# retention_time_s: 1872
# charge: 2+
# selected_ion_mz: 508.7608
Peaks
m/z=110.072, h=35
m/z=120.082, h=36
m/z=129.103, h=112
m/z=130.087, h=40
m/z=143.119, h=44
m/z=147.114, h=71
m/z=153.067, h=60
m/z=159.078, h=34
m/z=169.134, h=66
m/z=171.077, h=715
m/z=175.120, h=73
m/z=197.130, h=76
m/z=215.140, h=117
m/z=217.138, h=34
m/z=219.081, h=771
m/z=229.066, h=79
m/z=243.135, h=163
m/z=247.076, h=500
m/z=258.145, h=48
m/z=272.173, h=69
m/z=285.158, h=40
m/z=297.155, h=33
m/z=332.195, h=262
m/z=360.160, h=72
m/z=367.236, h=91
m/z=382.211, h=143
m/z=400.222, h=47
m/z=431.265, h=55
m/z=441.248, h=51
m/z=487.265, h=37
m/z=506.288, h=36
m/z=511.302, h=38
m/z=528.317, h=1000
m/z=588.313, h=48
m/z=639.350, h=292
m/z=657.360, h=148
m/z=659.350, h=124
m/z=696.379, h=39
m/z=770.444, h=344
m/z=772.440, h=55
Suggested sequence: N(+0.98)MLEPVGQK
P(correct): 0.99
Mass error: +6.1 ppm
Explained intensity: 72%
Protein: Phospholipase B1, membrane-associated (PLB1, Q6P1J6)
Residues: 671-679
Organism: Homo sapiens
Observed mass: 1015.507 Da
Identified fragments:
147.114 → y1
332.195 → y3
431.265 → y4
528.317 → y5
657.360 → y6
770.444 → y7
247.076 → b2
360.160 → b3
129.103 → y1-18
130.087 → y1-17
258.145 → y2-17
639.350 → y6-18
229.066 → b2-18
219.081 → a2
169.134 → PV-28 internal
197.130 → PV internal
215.140 → LE-28 internal
243.135 → LE internal
285.158 → VGQ internal
382.211 → PVGQ internal

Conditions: Species: Homo sapiens. Fragmentation used: HCD.